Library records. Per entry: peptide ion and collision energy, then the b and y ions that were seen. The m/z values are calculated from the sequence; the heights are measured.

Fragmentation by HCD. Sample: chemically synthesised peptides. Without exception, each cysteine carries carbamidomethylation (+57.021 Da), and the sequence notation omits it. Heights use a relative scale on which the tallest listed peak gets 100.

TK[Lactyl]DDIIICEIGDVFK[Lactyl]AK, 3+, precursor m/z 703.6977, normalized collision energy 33
147.113 (35) [y1]
218.150 (17) [y2]
302.171 (31) [b2]
418.266 (21) [y3]
532.225 (24) [b4]
565.334 (25) [y4]
645.309 (41) [b5]
664.403 (26) [y5]
758.393 (57) [b6]
836.451 (100) [y7]
949.535 (27) [y8]
1078.578 (19) [y9]

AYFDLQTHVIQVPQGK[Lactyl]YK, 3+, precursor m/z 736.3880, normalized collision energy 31
147.113 (21) [y1]
235.108 (48) [b2]
310.176 (12) [y2]
348.190 (1) [y5(2+)]
382.176 (6) [b3]
396.716 (28) [y6(2+)]
488.730 (2) [b8(2+)]
497.203 (4) [b4]
510.292 (5) [y3]
538.264 (2) [b9(2+)]
567.314 (37) [y4]
594.806 (2) [b10(2+)]
610.287 (3) [b5]
616.356 (1) [y10(2+)]
684.885 (6) [y11(2+)]
708.370 (4) [b12(2+)]
735.409 (3) [y12(2+)]
792.425 (100) [y6]
799.438 (3) [y13(2+)]
839.393 (1) [b7]
855.981 (10) [y14(2+)]
891.493 (25) [y7]
913.494 (17) [y15(2+)]
976.452 (6) [b8]
987.028 (26) [y16(2+)]
1019.552 (10) [y8]
1068.560 (6) [y17(2+)]
1075.521 (13) [b9]
1132.636 (8) [y9]
1188.605 (12) [b10]
1231.704 (4) [y10]
1316.663 (9) [b11]
1368.763 (6) [y11]
1415.732 (6) [b12]
1469.811 (2) [y12]

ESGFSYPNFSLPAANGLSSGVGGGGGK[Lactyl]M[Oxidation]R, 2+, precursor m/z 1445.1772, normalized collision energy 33
175.119 (24) [y1]
274.103 (9) [b3]
421.172 (11) [b4]
671.267 (12) [b6]
750.356 (10) [y7]
807.378 (46) [y8]
963.468 (21) [y10]
1029.431 (8) [b9]
1050.500 (32) [y11]
1137.532 (35) [y12]
1307.637 (22) [y14]
1308.629 (15) [y26(2+)]
1421.680 (21) [y15]
1492.717 (10) [y16]
1660.807 (100) [y18]
1860.923 (13) [y20]

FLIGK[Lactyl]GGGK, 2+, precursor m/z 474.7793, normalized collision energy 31
147.113 (13) [y1]
204.134 (4) [y2]
259.650 (2) [y5(2+)]
261.156 (46) [y3]
261.160 (46) [b2]
288.161 (1) [y6(2+)]
318.177 (19) [y4]
344.703 (12) [y7(2+)]
344.705 (12) [b6(2+)]
373.216 (1) [b7(2+)]
401.245 (1) [y8(2+)]
431.265 (1) [b4]
518.293 (5) [y5]
575.315 (70) [y6]
688.399 (100) [y7]
688.403 (100) [b6]
745.424 (1) [b7]
801.483 (16) [y8]

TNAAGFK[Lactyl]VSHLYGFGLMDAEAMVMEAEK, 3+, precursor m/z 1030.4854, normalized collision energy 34
147.113 (87) [y1]
216.098 (33) [b2]
276.155 (45) [y2]
476.235 (100) [y4]
607.276 (65) [y5]
948.479 (41) [b9]

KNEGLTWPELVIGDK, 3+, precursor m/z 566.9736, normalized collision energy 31
147.113 (33) [y1]
262.140 (12) [y2]
319.161 (24) [y3]
322.174 (6) [b6(2+)]
322.703 (2) [y6(2+)]
372.188 (7) [b3]
429.209 (15) [b4]
432.245 (43) [y4]
435.750 (100) [y8(2+)]
528.261 (2) [b9(2+)]
528.790 (2) [y9(2+)]
531.314 (34) [y5]
542.293 (13) [b5]
584.803 (2) [b10(2+)]
643.341 (52) [b6]
644.398 (57) [y6]
664.366 (2) [y12(2+)]
719.390 (4) [b13(2+)]
773.440 (20) [y7]
829.420 (17) [b7]
870.493 (91) [y8]
1055.516 (1) [b9]
1157.620 (6) [y10]
1168.600 (1) [b10]